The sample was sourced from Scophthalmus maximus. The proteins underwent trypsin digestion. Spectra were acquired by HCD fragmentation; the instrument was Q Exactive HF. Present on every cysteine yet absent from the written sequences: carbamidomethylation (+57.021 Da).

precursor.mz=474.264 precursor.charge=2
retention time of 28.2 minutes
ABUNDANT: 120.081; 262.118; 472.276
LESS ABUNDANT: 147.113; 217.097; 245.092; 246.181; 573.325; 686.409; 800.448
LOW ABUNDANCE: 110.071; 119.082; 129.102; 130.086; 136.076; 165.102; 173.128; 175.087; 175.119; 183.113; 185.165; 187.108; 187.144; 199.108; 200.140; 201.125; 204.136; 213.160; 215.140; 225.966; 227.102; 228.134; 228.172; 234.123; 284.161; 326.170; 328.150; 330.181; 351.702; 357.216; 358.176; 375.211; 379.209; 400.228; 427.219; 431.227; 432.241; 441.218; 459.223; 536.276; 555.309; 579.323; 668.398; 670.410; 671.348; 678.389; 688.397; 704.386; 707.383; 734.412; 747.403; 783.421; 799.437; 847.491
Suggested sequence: FNITPEVK
Confidence: almost certain, 99%
Other possibilities: none found
Calculated mass: 946.5124 Da | Cleavages seen: 6 of 7 | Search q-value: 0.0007 | Neutral mass: 946.513 Da
Fragment assignments: 147.113 -> y1; 246.181 -> y2; 472.276 -> y4; 573.325 -> y5; 686.409 -> y6; 800.448 -> y7; 262.118 -> b2; 129.102 -> y1-18; 130.086 -> y1-17; 228.172 -> y2-18; 357.216 -> y3-18; 555.309 -> y5-18; 668.398 -> y6-18; 783.421 -> y7-17; 245.092 -> b2-17; 358.176 -> b3-17; 459.223 -> b4-17; 234.123 -> a2; 187.144 -> int. IT-28; 199.108 -> int. TP; 200.140 -> int. NI-28; 215.140 -> int. IT; 227.102 -> int. PE; 228.134 -> int. NI; 326.170 -> int. PEV; 328.150 -> int. TPE; 427.219 -> int. TPEV; 120.081 -> Imm-F